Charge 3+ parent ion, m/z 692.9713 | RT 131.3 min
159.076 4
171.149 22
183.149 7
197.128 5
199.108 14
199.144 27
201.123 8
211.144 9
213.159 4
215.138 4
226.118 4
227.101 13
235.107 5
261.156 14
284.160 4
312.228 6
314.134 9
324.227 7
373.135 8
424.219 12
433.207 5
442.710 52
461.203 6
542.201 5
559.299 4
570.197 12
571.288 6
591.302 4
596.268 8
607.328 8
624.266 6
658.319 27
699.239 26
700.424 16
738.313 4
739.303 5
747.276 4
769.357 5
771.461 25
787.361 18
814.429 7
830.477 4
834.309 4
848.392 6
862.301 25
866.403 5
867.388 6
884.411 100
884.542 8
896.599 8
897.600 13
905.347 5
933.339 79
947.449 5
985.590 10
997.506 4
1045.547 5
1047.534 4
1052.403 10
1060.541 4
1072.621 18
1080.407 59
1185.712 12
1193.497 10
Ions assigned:
m/z 159.076: a(2)
m/z 183.149: internal-LP-CO
m/z 199.108: internal-PE-CO
m/z 211.144: internal-LP
m/z 227.101: internal-PE
m/z 235.107: internal-YA
m/z 261.156: y(2)
m/z 314.134: internal-PES
m/z 424.219: y(3)
m/z 442.710: y(7)++
m/z 461.203: internal-PESF
m/z 542.201: a(5)
m/z 570.197: b(5)
m/z 571.288: y(4)
m/z 624.266: internal-PESFY
m/z 658.319: y(5)
m/z 699.239: b(6)
m/z 738.313: internal-PESFYN
m/z 769.357: y(6)-H2O
m/z 787.361: y(6)
m/z 834.309: a(7)
m/z 862.301: b(7)
m/z 866.403: y(7)-H2O
m/z 867.388: y(7)-NH3
m/z 884.411: y(7)
m/z 905.347: a(8)
m/z 933.339: b(8)
m/z 997.506: y(8)
m/z 1080.407: b(9)
m/z 1193.497: b(10)
Interpretation: DADMHEYAFLPESFYNK
Assignment confidence: confident, 99%
Runners-up: none
Elemental formula: C95H129N21O30S
Theoretical neutral mass: 2075.8935 Da
Error: -0.7 ppm
Explained intensity: 65%
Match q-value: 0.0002
Species: Aquifex aeolicus
Observed mass: 2075.892 Da
Peptide ends: one end was not made by the enzyme

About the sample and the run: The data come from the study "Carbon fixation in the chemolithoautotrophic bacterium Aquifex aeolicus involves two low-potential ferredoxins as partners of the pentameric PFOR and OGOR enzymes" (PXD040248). The sample under study is from Aquifex aeolicus. Protein cleavage by trypsin. Acquisition details: instrument Q Exactive, fragmentation HCD.